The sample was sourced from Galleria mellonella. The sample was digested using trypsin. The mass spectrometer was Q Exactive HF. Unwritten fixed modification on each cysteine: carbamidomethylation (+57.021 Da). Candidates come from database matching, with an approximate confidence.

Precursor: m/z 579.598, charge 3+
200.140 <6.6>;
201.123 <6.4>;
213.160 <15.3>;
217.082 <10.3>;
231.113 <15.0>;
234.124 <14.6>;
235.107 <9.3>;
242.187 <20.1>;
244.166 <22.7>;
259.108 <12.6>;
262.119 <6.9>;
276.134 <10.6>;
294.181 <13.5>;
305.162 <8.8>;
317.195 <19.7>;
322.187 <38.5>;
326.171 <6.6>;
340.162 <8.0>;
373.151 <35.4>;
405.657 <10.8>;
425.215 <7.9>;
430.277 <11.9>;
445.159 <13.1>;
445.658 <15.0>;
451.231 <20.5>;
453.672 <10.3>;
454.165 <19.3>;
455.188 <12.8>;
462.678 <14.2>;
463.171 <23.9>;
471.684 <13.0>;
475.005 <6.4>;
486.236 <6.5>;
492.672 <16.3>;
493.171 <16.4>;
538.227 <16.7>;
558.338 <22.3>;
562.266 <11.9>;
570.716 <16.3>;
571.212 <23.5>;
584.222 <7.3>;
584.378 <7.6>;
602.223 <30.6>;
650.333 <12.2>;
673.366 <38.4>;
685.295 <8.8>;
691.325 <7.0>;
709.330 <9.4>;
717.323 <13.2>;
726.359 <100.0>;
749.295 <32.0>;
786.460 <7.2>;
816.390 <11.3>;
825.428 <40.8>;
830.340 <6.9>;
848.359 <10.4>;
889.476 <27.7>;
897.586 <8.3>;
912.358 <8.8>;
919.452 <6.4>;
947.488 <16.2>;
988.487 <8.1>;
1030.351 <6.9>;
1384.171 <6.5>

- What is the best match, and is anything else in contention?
  M[+15.9949]PNQDFYVFQEFR (99%)

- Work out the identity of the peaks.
  y5 at 726.359, y6 at 825.428, y2 at 322.187, b6 at 749.295, b5 at 602.223, y3 at 451.231, b5-CH4SO at 538.227, PNQD internal at 455.188, y4-NH3 at 562.266, b7-CH4SO at 848.359, y5-NH3 at 709.330, b7 at 912.358, y2-NH3 at 305.162, b6-CH4SO at 685.295, y7 at 988.487, PNQ internal at 340.162, y7-NH3(2+) at 486.236

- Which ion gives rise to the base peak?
  m/z 726.359, ion y5, the last 5 residues (FQEFR), charge 1+.

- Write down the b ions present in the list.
  b5, b6 and b7.

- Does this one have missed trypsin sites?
  No missed sites.

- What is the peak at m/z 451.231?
  That peak, m/z 451.231, is y3: the last 3 residues (EFR), charge 1+.